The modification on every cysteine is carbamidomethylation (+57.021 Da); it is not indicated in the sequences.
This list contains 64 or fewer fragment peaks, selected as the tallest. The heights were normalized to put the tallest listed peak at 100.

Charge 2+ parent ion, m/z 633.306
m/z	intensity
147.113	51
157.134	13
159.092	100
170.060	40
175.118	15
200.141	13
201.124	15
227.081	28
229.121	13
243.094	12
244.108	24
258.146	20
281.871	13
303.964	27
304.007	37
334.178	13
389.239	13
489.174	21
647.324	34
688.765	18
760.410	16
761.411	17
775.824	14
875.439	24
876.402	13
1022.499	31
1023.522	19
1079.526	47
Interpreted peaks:
- 147.113: y1 +K
- 389.239: y3 +LE
- 647.324: y5 +EE
- 760.410: y6 +L
- 875.439: y7 +D
- 1022.499: y8 +F
- 1079.526: y9 +G
- 244.108: b2 +WG
- 258.146: y2-H2O
- 159.092: immonium W
First choice: WGFDLEELEK
Posterior probability: 0.99
Runners-up: n/a
Elemental formula: C59H84N12O19
Share of listed intensity explained: 51%
Backbone bonds with an ion: 7 of 9
From protein: Guanine nucleotide-binding protein-like 3 (GNL3, E1BMI6)
Location: 424-433
Protein's organism: Bos taurus
Stretches of unproven order: L8-E9

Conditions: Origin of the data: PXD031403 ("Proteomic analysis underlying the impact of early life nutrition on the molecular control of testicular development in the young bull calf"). The sample was obtained from Bos taurus. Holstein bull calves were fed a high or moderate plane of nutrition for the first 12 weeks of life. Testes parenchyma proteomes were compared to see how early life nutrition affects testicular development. The sample: material: testes parenchyma. Protease used: trypsin. These are HCD spectra acquired on Q Exactive.